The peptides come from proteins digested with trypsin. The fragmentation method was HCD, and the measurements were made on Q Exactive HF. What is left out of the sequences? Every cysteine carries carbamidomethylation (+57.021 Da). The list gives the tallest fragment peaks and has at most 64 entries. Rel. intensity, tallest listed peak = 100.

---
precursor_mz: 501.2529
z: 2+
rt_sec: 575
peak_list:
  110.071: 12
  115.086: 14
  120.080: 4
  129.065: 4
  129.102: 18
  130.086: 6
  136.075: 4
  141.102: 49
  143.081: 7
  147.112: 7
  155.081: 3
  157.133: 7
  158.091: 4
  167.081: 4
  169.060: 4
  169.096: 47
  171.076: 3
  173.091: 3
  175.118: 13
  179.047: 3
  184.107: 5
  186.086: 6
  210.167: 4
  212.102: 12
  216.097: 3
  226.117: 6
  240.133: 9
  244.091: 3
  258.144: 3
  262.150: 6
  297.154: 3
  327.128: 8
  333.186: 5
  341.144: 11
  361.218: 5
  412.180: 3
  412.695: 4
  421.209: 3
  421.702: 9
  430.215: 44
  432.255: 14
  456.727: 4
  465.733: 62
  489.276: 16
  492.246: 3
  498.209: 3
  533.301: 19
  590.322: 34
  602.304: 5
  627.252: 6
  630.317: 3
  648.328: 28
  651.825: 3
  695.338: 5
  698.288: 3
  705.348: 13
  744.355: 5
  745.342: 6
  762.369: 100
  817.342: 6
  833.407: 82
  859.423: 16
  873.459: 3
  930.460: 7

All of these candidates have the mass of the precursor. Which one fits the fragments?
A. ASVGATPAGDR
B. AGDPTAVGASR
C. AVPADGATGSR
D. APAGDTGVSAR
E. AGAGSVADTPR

D, namely APAGDTGVSAR. The b and y ion matches total 5 for A, 10 for B, 4 for C, 14 for D and 5 for E.

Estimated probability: 99%
Fragment ions:
m/z 129.065: AG internal
m/z 141.102: a(2)+
m/z 158.091: y(1)-NH3+
m/z 169.096: b(2)+
m/z 175.118: y(1)+
m/z 226.117: PAG internal
m/z 240.133: b(3)+
m/z 244.091: AGD internal
m/z 258.144: TGV internal
m/z 297.154: b(4)+
m/z 333.186: y(3)+
m/z 341.144: PAGD internal
m/z 412.180: b(5)+
m/z 432.255: y(4)+
m/z 456.727: y(10)-H2O++
m/z 465.733: y(10)++
m/z 489.276: y(5)+
m/z 492.246: precursor-H2O++
m/z 590.322: y(6)+
m/z 705.348: y(7)+
m/z 744.355: y(8)-H2O+
m/z 745.342: y(8)-NH3+
m/z 762.369: y(8)+
m/z 833.407: y(9)+
m/z 930.460: y(10)+